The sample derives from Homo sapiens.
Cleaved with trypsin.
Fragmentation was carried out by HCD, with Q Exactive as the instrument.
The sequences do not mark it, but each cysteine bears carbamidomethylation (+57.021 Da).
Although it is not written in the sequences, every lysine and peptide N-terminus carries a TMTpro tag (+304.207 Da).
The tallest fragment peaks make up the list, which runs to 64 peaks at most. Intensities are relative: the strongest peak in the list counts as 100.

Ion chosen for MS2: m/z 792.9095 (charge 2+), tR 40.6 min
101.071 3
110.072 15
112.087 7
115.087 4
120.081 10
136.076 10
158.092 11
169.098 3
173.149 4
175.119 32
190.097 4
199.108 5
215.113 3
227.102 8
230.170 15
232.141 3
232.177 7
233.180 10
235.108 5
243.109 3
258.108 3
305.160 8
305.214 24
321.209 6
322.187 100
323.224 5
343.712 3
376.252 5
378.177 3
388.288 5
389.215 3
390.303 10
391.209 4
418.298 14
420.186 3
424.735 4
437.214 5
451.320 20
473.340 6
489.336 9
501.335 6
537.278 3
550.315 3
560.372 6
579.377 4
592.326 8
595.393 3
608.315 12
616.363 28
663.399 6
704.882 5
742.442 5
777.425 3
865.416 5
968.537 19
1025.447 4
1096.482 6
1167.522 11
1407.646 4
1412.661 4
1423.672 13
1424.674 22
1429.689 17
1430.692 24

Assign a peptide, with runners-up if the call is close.
LAACGAEAAAYGR
Confidence in the match: almost certain

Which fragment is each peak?
112.087 [imm(R-NH3)], 136.076 [imm(Y)], 158.092 [y1-NH3], 175.119 [y1], 215.113 [y2-NH3], 232.141 [y2], 258.108 [int GAE], 305.214 [intact tag], 378.177 [y3-NH3], 390.303 [a1], 418.298 [b1], 489.336 [b2], 537.278 [y5], 560.372 [b3], 608.315 [y6], 777.425 [b5], 865.416 [y9], 1025.447 [y10], 1096.482 [y11], 1167.522 [y12]

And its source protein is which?
NADH dehydrogenase [ubiquinone] 1 alpha subcomplex assembly factor 8 (NDUFAF8, A1L188), residues 22 to 34.

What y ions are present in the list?
y1, y2, y5, y6, y9, y10, y11 and y12.

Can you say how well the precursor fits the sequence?
Taking 792.9098 as the calculated m/z, the error equals -0.4 ppm.